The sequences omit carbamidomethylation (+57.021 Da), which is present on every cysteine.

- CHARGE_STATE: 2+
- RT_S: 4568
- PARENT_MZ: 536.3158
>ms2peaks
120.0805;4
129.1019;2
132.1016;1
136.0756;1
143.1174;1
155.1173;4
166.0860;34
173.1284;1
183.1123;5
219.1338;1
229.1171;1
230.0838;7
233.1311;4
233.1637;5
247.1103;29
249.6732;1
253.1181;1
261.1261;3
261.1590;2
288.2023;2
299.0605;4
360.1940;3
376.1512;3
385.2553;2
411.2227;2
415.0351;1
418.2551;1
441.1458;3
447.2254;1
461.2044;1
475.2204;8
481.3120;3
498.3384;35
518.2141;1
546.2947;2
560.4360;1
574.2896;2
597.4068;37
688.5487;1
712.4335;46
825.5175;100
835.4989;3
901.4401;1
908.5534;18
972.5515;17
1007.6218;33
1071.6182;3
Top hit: VM[Oxidation]LDVPIRL
Certainty: secure
Elemental formula: C48H86N12O13S
Theoretical neutral mass: 1070.6158 Da
Precursor mass error: +1.2 ppm
Matched intensity: 73%
Backbone bonds with an ion: 7 of 8
Source protein: Ras GTPase-activating protein nGAP (RASAL2, Q9UJF2)
Residues the ladder does not order: P6-I7
Peak annotations:
* 825.5175 = y7
* 712.4335 = y6
* 597.4068 = y5
* 498.3384 = y4
* 247.1103 = b2
* 908.5534 = y8-CH4SO
* 972.5515 = y8
* 475.2204 = b4
* 183.1123 = b2-CH4SO
* 233.1311 = internal M[Oxidation]L-CO
* 360.1940 = b3
* 376.1512 = internal M[Oxidation]LD
* 1071.6182 = precursor
* 261.1261 = internal M[Oxidation]L
* 481.3120 = y4-NH3
* 288.2023 = y2
* 546.2947 = a5
* 411.2227 = b4-CH4SO
* 574.2896 = b5
* 132.1016 = y1
* 447.2254 = a4
* 229.1171 = internal LD
* 249.6732 = y4^2

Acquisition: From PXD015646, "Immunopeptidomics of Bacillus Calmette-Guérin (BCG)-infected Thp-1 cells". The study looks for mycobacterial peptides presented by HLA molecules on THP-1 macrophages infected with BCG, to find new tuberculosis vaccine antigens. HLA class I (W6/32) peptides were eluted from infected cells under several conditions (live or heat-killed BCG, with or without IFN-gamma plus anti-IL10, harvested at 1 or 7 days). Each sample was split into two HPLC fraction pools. Sample details: organism: Homo sapiens infected with Mycobacterium bovis BCG; strain: THP-1; material: macrophage-like cells (PMA-differentiated); treatment: infection with BCG-GFP; extract: HLA class I-bound peptides (W6/32 immunoprecipitation); fraction: pooled odd HPLC fractions. Keep in mind that nobody digested this sample with a protease before measuring it. Instrument for these spectra: Orbitrap Fusion Lumos.